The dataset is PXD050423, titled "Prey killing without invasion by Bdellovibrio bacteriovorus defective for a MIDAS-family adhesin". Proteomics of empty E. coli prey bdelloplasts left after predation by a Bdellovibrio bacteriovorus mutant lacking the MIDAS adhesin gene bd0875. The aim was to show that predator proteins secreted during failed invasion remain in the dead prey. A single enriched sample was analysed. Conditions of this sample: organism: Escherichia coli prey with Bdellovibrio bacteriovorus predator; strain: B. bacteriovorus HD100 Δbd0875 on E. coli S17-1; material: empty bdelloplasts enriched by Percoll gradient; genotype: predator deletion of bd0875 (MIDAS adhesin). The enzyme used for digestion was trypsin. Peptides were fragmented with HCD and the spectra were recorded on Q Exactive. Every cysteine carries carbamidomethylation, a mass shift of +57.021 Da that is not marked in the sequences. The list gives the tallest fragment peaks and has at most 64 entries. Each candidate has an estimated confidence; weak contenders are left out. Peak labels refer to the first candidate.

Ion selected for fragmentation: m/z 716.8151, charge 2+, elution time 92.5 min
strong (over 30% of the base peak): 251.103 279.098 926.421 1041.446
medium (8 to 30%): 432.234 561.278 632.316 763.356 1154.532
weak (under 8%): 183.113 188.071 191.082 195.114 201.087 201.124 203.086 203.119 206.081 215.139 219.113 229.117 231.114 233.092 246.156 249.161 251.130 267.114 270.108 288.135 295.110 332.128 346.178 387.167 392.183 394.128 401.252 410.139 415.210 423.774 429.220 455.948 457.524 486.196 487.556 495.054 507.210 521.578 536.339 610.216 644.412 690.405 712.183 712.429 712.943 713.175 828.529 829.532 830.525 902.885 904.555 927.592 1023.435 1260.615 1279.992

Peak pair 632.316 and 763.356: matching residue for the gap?
The interval measures 131.040 and matches methionine (M), residue mass 131.040.

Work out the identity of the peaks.
246.156: y2+ +AR
432.234: y3+ +W
561.278: y4+ +E
632.316: y5+ +A
763.356: y6+ +M
926.421: y7+ +Y
1041.446: y8+ +D
1154.532: y9+ +I
279.098: b2+ +DY
392.183: b3+ +I
507.210: b4+ +D
415.210: y3-NH3+
1023.435: y8-H2O+
251.103: a2+
201.087: internal-AE
201.124: internal-ID-CO
203.086: internal-MA
229.117: internal-ID
267.114: internal-YM-CO
295.110: internal-YM
332.128: internal-MAE
387.167: internal-AEW
410.139: internal-DYM

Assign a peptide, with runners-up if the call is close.
DYIDYMAEWAR
Chance of being right: 99%